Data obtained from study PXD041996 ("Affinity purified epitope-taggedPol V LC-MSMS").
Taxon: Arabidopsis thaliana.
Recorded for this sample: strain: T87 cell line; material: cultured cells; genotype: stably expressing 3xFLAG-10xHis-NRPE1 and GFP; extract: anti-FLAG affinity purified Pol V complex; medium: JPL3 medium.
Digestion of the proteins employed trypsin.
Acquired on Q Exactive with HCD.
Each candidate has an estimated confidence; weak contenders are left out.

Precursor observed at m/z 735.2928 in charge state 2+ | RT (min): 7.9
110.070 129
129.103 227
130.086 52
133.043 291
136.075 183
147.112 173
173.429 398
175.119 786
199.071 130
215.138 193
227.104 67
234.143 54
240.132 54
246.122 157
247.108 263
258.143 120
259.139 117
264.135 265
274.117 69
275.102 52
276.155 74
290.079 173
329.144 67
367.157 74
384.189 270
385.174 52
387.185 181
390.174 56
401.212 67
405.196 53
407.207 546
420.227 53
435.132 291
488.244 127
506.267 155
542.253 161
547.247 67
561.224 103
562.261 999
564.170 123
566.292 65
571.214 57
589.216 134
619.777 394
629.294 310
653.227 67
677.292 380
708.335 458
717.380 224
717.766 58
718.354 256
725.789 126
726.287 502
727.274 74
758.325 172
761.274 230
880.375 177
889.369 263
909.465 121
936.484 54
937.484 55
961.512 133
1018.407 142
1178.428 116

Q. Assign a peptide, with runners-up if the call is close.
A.
#1 QYC[+57.0215]EMESHEEK - 0.99

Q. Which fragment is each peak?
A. {"y1": 147.112, "y2": 276.155, "y3": 405.196, "y4": 542.253, "y5": 629.294, "y6": 758.325, "y7": 889.369, "y8": 1018.407, "y9": 1178.428, "y1-H2O": 129.103, "y1-NH3": 130.086, "y2-H2O": 258.143, "y3-H2O": 387.185, "b2-H2O": 274.117, "b2-NH3": 275.102, "b3-NH3": 435.132, "b4-NH3": 564.170, "b10-H2O 2+": 653.227, "a2": 264.135, "p-H2O 2+": 726.287, "imm H": 110.070, "imm C(cam)": 133.043, "imm Y": 136.075}